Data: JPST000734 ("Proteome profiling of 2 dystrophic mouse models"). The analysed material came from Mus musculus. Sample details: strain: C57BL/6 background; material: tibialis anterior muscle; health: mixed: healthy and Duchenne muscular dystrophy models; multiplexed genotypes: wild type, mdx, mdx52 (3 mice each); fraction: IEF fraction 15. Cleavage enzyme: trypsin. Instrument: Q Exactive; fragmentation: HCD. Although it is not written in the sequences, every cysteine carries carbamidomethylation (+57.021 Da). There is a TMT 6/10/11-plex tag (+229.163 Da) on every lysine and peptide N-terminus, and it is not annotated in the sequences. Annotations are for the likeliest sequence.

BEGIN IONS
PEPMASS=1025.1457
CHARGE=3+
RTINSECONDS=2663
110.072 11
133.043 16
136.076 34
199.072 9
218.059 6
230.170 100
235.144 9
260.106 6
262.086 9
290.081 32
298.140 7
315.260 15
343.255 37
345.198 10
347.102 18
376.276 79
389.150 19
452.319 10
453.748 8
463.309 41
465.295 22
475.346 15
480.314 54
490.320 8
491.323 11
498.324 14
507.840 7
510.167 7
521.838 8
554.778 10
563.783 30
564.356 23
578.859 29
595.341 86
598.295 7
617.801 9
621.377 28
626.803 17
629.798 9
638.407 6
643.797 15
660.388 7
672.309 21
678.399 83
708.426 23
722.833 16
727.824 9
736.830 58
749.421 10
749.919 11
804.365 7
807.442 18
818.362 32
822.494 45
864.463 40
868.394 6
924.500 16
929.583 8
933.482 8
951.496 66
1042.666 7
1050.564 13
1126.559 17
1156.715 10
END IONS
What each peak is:
mz,ion
376.28,y1 +K
463.31,y2 +S
564.36,y3 +T
621.38,y4 +G
678.40,y5 +G
807.44,y6 +E
864.46,y7 +G
951.50,y8 +S
1050.56,y9 +V
343.26,b1 +I
480.31,b2 +H
595.34,b3 +N(+0.98)
708.43,b4 +L
924.50,b6 +SE
1126.56,b8 +SD
563.78,b8^2
643.80,b9^2 +C
672.31,b10^2 +G
736.83,b11^2 +E
818.36,b12^2 +Y
660.39,y5-18
933.48,y8-18
453.75,b6-18^2
554.78,b8-18^2
727.82,b11-18^2
315.26,a1
452.32,a2
218.06,internal-CG
260.11,internal-VC
262.09,internal-CE-28
290.08,internal-CE
347.10,internal-CGE
389.15,internal-VCE
510.17,internal-CGEY
110.07,H immonium
133.04,C(cam) immonium
136.08,Y immonium
230.17,intact tag
Sequence: IHN(+0.98)LSESDCGEYVCEVSGEGGTSK
Estimated confidence: confident
Competing matches: none
Modifications: deamidation on N3
Elemental formula: C121[13C]8H203N31[15N]2O49S2
Precursor mass error: +3.1 ppm
Explained intensity: 78%
Cleavages seen: 19 of 23
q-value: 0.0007
Source protein: Titin (Ttn, A2ASS6)
Organism: Mus musculus
Precursor neutral mass: 3072.415 Da
Residues the ladder does not order: S5-E6, S7-D8, V13-E15